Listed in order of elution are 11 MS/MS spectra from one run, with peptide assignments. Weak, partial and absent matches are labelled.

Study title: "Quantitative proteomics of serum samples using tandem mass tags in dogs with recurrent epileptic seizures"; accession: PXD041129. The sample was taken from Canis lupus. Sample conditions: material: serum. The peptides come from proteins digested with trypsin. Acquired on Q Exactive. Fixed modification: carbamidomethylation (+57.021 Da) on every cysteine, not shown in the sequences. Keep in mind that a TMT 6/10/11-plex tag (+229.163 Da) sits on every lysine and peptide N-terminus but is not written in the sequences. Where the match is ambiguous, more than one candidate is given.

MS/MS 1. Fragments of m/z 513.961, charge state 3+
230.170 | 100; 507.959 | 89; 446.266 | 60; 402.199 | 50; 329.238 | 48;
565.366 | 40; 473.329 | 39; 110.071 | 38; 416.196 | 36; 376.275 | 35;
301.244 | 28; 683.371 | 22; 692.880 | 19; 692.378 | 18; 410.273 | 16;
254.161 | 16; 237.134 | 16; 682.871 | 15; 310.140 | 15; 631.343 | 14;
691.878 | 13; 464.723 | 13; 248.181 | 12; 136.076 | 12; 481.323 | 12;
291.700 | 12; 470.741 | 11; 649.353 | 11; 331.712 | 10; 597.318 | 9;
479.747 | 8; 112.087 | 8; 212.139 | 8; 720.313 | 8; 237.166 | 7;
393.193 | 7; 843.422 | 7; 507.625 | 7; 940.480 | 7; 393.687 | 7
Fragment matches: 376.275: y1 +K, 649.353: y3 +CP[+15.9949], 479.747: y6 2+ +PPD, 329.238: b1 +V, 291.700: b3 2+ +PR, 446.266: b6 2+ +PPD, 631.343: y3-H2O, 843.422: y5-H2O, 940.480: y6-H2O, 470.741: y6-H2O 2+, 597.318: y8-H2O 2+, 565.366: b3-NH3, 331.712: b4-NH3 2+, 301.244: a1, 507.959: precursor-H2O 3+, 254.161: internal-PR, 310.140: internal-PPD, 112.087: imm R-NH3, 230.170: cleaved tag
Putative peptide: VPRPPDCP[+15.9949]K
Posterior probability: 0.25
Next best: VPRPP[+15.9949]DCPK 0.10; something unlisted 0.65
These differ only in where the modification sits.
Observed mass: 1538.861 Da

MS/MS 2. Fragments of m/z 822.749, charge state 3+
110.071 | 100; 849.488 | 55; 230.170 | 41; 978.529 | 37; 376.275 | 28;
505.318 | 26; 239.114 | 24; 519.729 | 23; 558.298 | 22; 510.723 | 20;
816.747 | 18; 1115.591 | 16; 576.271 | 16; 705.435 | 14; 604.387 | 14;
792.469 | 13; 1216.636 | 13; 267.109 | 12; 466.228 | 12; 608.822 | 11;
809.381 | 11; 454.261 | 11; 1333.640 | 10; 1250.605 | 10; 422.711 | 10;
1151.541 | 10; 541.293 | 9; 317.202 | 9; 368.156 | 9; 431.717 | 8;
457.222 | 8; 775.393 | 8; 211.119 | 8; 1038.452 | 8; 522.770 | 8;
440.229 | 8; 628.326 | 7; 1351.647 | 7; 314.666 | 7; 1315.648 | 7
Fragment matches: -
Putative peptide: unassigned
Observed mass: 2465.225 Da

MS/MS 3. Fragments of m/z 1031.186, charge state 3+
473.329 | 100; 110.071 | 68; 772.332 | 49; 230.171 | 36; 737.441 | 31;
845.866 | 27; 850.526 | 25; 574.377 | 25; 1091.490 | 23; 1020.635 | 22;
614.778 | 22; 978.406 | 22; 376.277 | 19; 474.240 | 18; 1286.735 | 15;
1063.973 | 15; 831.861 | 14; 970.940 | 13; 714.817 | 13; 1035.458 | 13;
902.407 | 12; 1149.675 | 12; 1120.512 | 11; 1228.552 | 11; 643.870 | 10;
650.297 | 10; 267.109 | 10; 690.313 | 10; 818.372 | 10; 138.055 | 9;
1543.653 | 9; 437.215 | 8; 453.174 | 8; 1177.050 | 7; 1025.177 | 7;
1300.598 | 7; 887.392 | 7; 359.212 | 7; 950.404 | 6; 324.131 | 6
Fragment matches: 376.277: y1 +K, 473.329: y2 +P, 574.377: y3 +T, 737.441: y4 +Y, 850.526: y5 +I, 1020.635: y7 +GI, 1149.675: y8 +E, 1286.735: y9 +H, 643.870: y9 2+, 359.212: b1 +E, 474.240: b2 +D, 690.313: b4 +SE, 818.372: b5 +Q, 978.406: b6 +C, 1091.490: b7 +I, 1228.552: b8 +H, 614.778: b8 2+, 650.297: b9 2+ +A, 714.817: b10 2+ +E, 1543.653: b11 +D, 772.332: b11 2+, 845.866: b12 2+ +F, 902.407: b13 2+ +I, 970.940: b14 2+ +H, 1035.458: b15 2+ +E, 1063.973: b16 2+ +G, 1120.512: b17 2+ +I, 1177.050: b18 2+ +I, 1300.598: b20-NH3 2+, 950.404: a6, 267.109: internal-HE, 324.131: internal-HEG, 437.215: internal-IHEG, 453.174: internal-HAED, 110.071: imm H, 230.171: cleaved tag
Putative peptide: EDSEQCIHAEDFIHEGIIYTPK at M+2
Posterior probability: 0.99
Chemical formula: C131[13C]8H211N31[15N]2O44S
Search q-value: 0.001
Observed mass: 3090.536 Da (M+2 peak)

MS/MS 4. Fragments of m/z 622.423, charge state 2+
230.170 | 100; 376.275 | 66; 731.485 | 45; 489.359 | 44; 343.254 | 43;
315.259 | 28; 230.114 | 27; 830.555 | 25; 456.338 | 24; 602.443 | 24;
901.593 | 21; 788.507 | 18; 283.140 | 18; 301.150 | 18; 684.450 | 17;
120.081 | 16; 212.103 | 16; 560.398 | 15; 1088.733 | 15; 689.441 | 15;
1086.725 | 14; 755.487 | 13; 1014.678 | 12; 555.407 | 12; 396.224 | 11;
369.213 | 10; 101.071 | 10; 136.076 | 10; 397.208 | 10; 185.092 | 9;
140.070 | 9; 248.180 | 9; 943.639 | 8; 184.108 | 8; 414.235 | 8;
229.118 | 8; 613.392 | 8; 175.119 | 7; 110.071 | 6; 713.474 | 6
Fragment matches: 376.275: y1 +K, 489.359: y2 +L, 560.398: y3 +A, 689.441: y4 +E, 788.507: y5 +V, 901.593: y6 +I, 343.254: b1 +I, 456.338: b2 +I, 555.407: b3 +V, 684.450: b4 +E, 755.487: b5 +A, 315.259: a1, 229.118: internal-VE, 230.170: cleaved tag
Putative peptide: IIVEALK
Posterior probability: 0.99
Chemical formula: C53[13C]8H108N10[15N]2O14
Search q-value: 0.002
Observed mass: 1242.831 Da

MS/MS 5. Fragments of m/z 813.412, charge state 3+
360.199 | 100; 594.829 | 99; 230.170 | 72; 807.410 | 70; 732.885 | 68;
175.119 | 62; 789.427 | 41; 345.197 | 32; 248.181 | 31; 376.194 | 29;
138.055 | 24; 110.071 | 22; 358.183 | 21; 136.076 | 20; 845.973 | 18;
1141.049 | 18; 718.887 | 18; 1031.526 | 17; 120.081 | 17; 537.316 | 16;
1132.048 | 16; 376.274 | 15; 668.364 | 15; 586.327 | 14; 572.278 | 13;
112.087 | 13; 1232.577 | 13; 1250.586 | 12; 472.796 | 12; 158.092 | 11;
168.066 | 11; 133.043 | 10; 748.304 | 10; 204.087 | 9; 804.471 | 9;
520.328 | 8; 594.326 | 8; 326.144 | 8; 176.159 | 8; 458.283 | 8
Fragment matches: 175.119: y1 +R, 360.199: y3 +GQ, 748.304: y6 +CP[+15.9949]D, 1250.586: y10, 345.197: b1 +D, 458.283: b2 +L, 472.796: b4 2+ +KE, 537.316: b5 2+ +E, 594.829: b6 2+ +D, 668.364: b7 2+ +F, 732.885: b8 2+ +E, 789.427: b9 2+ +L, 845.973: b10 2+ +L, 158.092: y1-NH3, 1232.577: y10-H2O, 807.410: precursor-H2O 3+, 112.087: imm R-NH3, 120.081: imm F, 133.043: imm C(cam), 230.170: cleaved tag
Putative peptide: DLKEEDFELLCP[+15.9949]DGQR
Posterior probability: 0.70
Next best: something unlisted 0.30
Observed mass: 2437.214 Da

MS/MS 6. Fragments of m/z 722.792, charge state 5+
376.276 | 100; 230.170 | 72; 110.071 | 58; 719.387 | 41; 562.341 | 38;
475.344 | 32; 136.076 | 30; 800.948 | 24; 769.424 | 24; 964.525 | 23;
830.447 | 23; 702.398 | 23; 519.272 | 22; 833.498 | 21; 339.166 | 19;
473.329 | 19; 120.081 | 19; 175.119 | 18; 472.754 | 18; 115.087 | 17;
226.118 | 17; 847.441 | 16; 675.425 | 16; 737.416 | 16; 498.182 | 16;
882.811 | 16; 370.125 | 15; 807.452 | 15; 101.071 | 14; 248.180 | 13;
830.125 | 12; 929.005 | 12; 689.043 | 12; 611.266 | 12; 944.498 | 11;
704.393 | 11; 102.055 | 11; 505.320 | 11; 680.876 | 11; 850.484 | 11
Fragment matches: 175.119: y1 +R, 519.272: y4 +CAL, 719.387: y6 +SL, 847.441: y7 +Q, 944.498: y8 +P, 472.754: y8 2+, 680.876: b10 2+, 737.416: b11 2+ +L, 929.005: b15 2+, 964.525: b16 2+ +A, 689.043: b17 3+ +H, 769.424: b19 3+ +LQ, 101.071: imm Q, 110.071: imm H, 120.081: imm F, 230.170: cleaved tag
Putative peptide: VDLSFRPTQSLPASQAHLQISASPQSLCALR at M+2
Posterior probability: 0.90
Chemical formula: C154[13C]4H260N45[15N]O48S
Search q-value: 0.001
Observed mass: 3608.924 Da (M+2 peak)

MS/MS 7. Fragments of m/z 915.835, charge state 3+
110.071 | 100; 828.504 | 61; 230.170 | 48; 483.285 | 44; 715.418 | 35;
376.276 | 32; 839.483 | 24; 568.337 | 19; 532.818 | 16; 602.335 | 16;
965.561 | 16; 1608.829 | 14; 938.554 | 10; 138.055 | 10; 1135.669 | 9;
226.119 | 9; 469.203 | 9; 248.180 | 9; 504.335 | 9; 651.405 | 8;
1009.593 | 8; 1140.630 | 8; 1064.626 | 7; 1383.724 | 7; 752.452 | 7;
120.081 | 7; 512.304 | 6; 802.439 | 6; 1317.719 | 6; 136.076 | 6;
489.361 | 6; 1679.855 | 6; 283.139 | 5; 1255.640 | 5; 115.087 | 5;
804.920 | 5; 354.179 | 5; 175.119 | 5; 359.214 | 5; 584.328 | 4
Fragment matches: 376.276: y1 +K, 504.335: y2 +Q, 651.405: y3 +F, 752.452: y4 +T, 839.483: y5 +S, 938.554: y6 +V, 1009.593: y7 +A, 1140.630: y8 +M, 1383.724: y11 +GAD, 1608.829: y13 +PQ, 804.920: y13 2+, 1679.855: y14 +A, 602.335: b4, 715.418: b5 +L, 828.504: b6 +L, 965.561: b7 +H, 483.285: b7 2+, 1064.626: b8 +V, 532.818: b8 2+, 1135.669: b9 +A, 568.337: b9 2+, 802.439: b14 2+, 584.328: b4-H2O, 226.119: internal-PQ, 283.139: internal-PQG, 354.179: internal-APQG, 469.203: internal-PQGAD, 110.071: imm H, 120.081: imm F, 230.170: cleaved tag
Putative peptide: AEATLLHVAPQGADMAVSTFQK at M+2
Posterior probability: 0.99
Chemical formula: C116[13C]8H201N29[15N]2O36S
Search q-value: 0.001
Observed mass: 2744.483 Da (M+2 peak)

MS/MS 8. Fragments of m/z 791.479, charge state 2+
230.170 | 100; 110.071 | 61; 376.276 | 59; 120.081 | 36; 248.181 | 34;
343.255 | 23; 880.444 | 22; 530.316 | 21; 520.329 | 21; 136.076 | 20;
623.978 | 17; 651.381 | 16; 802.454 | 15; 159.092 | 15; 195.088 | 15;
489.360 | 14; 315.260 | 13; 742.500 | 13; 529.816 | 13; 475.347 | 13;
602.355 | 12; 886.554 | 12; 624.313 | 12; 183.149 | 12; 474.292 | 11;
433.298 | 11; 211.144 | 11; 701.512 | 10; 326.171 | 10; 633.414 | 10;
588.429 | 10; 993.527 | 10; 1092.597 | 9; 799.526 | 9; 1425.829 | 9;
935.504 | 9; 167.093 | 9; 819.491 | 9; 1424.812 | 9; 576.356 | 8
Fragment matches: 376.276: y1 +K, 489.360: y2 +I, 588.429: y3 +V, 701.512: y4 +I, 343.255: b1 +L, 474.292: b2 +M, 602.355: b3 +Q, 880.444: b5 +YD, 993.527: b6 +I, 1092.597: b7 +V, 315.260: a1, 136.076: imm Y, 230.170: cleaved tag
Putative peptide: LMQYDIVIK at M+1
Posterior probability: 0.99
Chemical formula: C68[13C]8H127N13[15N]2O18S
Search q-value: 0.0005
Observed mass: 1580.943 Da (M+1 peak)

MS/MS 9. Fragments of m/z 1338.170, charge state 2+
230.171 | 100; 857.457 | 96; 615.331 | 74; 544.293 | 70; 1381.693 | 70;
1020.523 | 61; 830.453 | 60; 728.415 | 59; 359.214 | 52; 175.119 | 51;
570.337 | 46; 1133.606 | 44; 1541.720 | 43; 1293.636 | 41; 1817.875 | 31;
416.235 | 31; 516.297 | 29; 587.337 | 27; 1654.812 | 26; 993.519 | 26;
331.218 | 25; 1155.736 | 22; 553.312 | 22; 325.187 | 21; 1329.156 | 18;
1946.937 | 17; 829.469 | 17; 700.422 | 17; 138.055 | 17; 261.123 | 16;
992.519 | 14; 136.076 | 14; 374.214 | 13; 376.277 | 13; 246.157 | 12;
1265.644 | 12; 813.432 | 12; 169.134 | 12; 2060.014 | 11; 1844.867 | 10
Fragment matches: 175.119: y1 +R, 246.157: y2 +A, 374.214: y3 +Q, 570.337: y5 +PV, 830.453: y7 +PY, 993.519: y8 +Y, 1381.693: y12, 1541.720: y13 +C, 1654.812: y14 +L, 1817.875: y15 +Y, 2060.014: y17 +LE, 359.214: b1 +E, 416.235: b2 +G, 544.293: b3 +Q, 615.331: b4 +A, 728.415: b5 +L, 857.457: b6 +E, 1020.523: b7 +Y, 1133.606: b8 +L, 1293.636: b9 +C, 1844.867: b14, 553.312: y5-NH3, 813.432: y7-NH3, 331.218: a1, 516.297: a3, 587.337: a4, 700.422: a5, 829.469: a6, 1265.644: a9, 1329.156: precursor-NH3 2+, 261.123: internal-YP, 325.187: internal-PVQ, 136.076: imm Y, 230.171: cleaved tag
Putative peptide: EGQALEYLCPSGFYPYPVQAR at M+1
Posterior probability: 0.99
Chemical formula: C120[13C]4H181N28[15N]O35S
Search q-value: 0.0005
Observed mass: 2674.325 Da (M+1 peak)

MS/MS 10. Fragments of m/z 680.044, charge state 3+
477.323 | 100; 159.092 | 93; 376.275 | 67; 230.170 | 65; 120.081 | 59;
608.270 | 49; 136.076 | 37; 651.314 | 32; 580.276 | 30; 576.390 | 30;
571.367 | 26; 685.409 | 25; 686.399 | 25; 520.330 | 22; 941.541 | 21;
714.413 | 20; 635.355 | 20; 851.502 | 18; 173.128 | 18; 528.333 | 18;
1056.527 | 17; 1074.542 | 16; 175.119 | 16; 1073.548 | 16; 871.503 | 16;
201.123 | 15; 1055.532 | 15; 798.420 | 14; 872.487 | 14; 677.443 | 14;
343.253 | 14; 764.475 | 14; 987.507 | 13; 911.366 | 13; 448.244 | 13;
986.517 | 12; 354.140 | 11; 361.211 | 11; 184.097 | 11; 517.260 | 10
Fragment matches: 376.275: y1 +K, 477.323: y2 +T, 576.390: y3 +V, 677.443: y4 +T, 764.475: y5 +S, 851.502: y6 +S, 343.253: b1 +L, 571.367: b3 +LD, 685.409: b4 +N, 871.503: b5 +W, 986.517: b6 +D, 1073.548: b7 +S, 1055.532: b7-H2O, 1056.527: b7-NH3, 173.128: internal-SL-CO, 201.123: internal-SL, 159.092: imm W, 230.170: cleaved tag, 1074.542: b7 M+1
Putative peptide: LLDNWDSLSSTVTK at M+1
Posterior probability: 0.65
Next best: LLDN[+0.9840]WDSLSSTVTK 0.20; something unlisted 0.15
The 1 Da shift has two readings: isotope or deamidation.
Observed mass: 2037.110 Da (M+1 peak)

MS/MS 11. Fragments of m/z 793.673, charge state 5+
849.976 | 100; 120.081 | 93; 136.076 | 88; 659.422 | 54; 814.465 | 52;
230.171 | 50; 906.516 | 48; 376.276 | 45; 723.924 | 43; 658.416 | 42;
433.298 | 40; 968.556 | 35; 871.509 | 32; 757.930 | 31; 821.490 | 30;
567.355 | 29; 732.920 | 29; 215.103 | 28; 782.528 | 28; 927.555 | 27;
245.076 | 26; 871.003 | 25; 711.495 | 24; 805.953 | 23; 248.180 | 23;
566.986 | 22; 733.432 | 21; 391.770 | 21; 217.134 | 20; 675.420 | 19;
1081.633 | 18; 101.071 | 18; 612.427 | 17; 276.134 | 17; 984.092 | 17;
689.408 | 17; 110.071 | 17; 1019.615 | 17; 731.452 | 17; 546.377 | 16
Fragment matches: 567.355: y5, 757.930: y11 2+, 871.003: y13 2+ +LL, 927.555: y14 2+ +L, 984.092: y15 2+ +L, 1019.615: y16 2+ +A, 689.408: b8 2+, 732.920: b9 2+ +S, 814.465: b10 2+ +Y, 849.976: b11 2+ +A, 906.516: b12 2+ +L, 723.924: b9-H2O 2+, 805.953: b10-NH3 2+, 120.081: imm F, 136.076: imm Y, 230.171: cleaved tag, 871.509: y13 2+ M+1
Putative peptide: KLYNVEATSYALLALLLLKDFDNVPPVVR at M+2
Posterior probability: 0.90
Chemical formula: C178[13C]12H308N39[15N]3O48
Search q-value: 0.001
Observed mass: 3963.329 Da (M+2 peak)